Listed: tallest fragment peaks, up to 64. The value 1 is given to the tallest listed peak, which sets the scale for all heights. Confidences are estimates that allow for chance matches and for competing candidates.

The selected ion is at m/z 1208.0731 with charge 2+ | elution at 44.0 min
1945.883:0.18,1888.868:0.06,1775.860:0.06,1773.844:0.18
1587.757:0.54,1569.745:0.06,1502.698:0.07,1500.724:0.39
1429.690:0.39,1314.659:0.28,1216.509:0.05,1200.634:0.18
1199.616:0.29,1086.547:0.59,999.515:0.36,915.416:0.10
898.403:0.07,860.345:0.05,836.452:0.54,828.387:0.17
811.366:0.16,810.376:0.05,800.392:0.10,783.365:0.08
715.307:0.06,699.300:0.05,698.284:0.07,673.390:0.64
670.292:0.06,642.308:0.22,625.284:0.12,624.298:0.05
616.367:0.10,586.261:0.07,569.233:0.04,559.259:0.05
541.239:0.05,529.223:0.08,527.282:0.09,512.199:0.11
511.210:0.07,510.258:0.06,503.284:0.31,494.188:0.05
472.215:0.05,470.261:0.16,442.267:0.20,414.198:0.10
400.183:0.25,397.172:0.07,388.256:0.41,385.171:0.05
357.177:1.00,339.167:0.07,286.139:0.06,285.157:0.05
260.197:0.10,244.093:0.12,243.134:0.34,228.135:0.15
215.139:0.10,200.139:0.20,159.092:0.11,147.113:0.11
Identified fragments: y1 = 147.113 | y2 = 260.197 | y4 = 388.256 | y5 = 503.284 | y6 = 616.367 | y7 = 673.390 | y8 = 836.452 | y9 = 999.515 | y10 = 1086.547 | y12 = 1314.659 | y13 = 1429.690 | y14 = 1500.724 | y15 = 1587.757 | y16 = 1773.844 | y17 = 1888.868 | y18 = 1945.883 | b2 = 243.134 | b3 = 357.177 | b4 = 470.261 | b5 = 527.282 | b6 = 642.308 | b7 = 828.387 | b8 = 915.416 | b11 = 1216.509 | y15-H2O = 1569.745 | b3-H2O = 339.167 | b5-NH3 = 510.258 | b6-H2O = 624.298 | b6-NH3 = 625.284 | b7-H2O = 810.376 | b7-NH3 = 811.366 | b8-NH3 = 898.403 | a2 = 215.139 | a4 = 442.267 | a7 = 800.392 | int. NL-CO = 200.139 | int. NL = 228.135 | int. EN = 244.093 | int. NLG = 285.157 | int. LGD = 286.139 | int. NLGD = 400.183 | int. ENLG = 414.198 | immonium W = 159.092
Best candidate: IENLGDWSADDLSYYGLDGAIK (firm)
PTMs: none; Monoisotopic mass: 2414.1278 Da; Mass error: +1.6 ppm; Matched intensity: 85%; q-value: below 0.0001; Species: Cellulophaga lytica; Observed mass: 2414.132 Da; Order not shown by the fragments: I1-E2, G19-A20

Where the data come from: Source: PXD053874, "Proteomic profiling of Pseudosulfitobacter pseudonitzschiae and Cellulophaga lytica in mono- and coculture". Organisms in this study: Cellulophaga lytica and Pseudosulfitobacter pseudonitzschiae. Sample conditions: material: cells from agar colonies; medium: RMAR agar (1.2% agar). Protein digestion was performed with trypsin. Instrument: Orbitrap Exploris 480; fragmentation: HCD.